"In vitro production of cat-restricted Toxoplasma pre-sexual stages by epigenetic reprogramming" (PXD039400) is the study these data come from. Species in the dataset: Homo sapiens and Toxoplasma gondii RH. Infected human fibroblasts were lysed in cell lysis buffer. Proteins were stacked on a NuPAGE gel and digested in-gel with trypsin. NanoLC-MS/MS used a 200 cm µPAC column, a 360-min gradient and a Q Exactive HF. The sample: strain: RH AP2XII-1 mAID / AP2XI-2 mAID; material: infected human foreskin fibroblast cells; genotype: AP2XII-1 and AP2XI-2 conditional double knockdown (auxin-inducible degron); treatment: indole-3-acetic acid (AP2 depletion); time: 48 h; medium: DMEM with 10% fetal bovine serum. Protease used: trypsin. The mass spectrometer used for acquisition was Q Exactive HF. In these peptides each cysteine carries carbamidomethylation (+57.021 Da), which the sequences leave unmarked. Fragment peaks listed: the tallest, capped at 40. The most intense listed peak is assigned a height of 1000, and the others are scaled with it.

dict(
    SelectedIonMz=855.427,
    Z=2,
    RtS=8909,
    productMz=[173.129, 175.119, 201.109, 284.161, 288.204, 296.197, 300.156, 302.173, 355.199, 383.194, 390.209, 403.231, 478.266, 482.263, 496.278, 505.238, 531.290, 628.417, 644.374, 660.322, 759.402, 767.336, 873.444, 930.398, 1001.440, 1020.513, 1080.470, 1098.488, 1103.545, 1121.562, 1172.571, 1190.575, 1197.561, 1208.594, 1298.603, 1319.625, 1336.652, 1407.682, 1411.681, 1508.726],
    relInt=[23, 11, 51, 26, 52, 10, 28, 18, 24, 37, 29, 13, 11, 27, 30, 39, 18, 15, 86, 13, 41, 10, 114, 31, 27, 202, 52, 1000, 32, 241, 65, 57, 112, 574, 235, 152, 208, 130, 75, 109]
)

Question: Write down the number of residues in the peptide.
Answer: 15 residues.

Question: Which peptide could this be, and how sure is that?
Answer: QAVITVPAYFN(deam)DSQR
Match confidence: good

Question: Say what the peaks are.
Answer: 175.119 y1, 390.209 y3, 505.238 y4, 767.336 y6, 930.398 y7, 1001.440 y8, 1098.488 y9, 1197.561 y10, 1298.603 y11, 1411.681 y12, 1407.682 b13, 1080.470 y9-H2O, 496.278 b5-NH3

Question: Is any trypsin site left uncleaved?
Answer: No site was missed.

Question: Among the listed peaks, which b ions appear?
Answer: b13.

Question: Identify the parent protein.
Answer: Heat shock protein (BN1205_000570, B6KHU4, Toxoplasma gondii), residues 242 to 256.